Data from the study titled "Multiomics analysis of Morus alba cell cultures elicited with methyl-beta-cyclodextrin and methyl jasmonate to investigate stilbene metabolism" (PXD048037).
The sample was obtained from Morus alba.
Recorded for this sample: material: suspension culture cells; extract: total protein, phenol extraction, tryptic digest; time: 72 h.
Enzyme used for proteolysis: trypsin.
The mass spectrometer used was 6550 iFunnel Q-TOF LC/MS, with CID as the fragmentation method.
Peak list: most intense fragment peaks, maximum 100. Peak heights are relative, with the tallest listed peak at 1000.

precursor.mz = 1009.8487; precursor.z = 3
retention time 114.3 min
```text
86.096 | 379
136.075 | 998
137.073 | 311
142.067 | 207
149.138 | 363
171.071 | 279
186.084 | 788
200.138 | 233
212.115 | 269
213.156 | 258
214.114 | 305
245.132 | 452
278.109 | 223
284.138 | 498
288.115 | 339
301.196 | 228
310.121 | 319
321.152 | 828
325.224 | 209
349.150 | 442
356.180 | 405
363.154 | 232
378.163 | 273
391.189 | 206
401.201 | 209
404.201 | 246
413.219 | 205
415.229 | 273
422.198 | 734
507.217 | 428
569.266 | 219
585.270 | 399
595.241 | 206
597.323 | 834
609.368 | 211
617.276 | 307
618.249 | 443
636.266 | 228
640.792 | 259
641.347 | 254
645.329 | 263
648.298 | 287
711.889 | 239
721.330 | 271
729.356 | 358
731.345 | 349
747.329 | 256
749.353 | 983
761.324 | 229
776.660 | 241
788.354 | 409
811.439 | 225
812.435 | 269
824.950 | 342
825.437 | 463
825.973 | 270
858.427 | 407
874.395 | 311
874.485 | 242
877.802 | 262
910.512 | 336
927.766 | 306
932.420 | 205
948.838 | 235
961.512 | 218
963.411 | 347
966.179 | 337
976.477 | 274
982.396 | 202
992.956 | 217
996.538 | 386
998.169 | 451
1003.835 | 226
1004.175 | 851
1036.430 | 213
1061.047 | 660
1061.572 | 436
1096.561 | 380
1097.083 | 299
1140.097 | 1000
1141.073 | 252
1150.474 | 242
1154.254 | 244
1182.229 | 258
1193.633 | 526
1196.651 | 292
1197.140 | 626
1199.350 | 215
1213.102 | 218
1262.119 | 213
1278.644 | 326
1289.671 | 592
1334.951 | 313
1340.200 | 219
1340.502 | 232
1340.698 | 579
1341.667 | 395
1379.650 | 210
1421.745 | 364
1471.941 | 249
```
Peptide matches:
  GGAYTGEISAEMLVNLDIPWVIIGHSER, 0.99
Mods: none | Molecular formula: C135H211N35O42S | Precursor mass error: +2.3 ppm | Cleavages seen: 17 of 27 | Protein: Triosephosphate isomerase, cytosolic (L484_010743, W9S728) | Location: 72-99 | Precursor neutral mass: 3026.524 Da | Residues the ladder does not order: G1-A3, M12-L13, N15-L16, D17-I18, P19-W20, G24-H25, S26-R28
Peaks accounted for:
| m/z | ion |
|---|---|
| 86.096 | immonium L/I |
| 136.075 | immonium Y |
| 186.084 | b3 |
| 284.138 | y5-H2O²⁺ |
| 349.150 | b4 |
| 391.189 | y3 |
| 401.201 | internal TGEI |
| 507.217 | b6 |
| 585.270 | y5 |
| 597.323 | y10²⁺ |
| 618.249 | b7-H2O |
| 636.266 | b7 |
| 731.345 | b8-H2O |
| 749.353 | b8 |
| 811.439 | y7 |
| 824.950 | y14²⁺ |
| 874.485 | y15²⁺ |
| 910.512 | y8 |
| 996.538 | y17²⁺ |
| 1003.835 | parent-H2O³⁺ |
| 1004.175 | parent-NH3³⁺ |
| 1061.047 | y18²⁺ |
| 1096.561 | y19²⁺ |
| 1140.097 | y20²⁺ |
| 1193.633 | y10 |
| 1196.651 | y21²⁺ |
| 1289.671 | y23²⁺ |
| 1340.200 | y24²⁺ |
| 1340.698 | y24²⁺+i |
| 1379.650 | b14 |
| 1421.745 | y12 |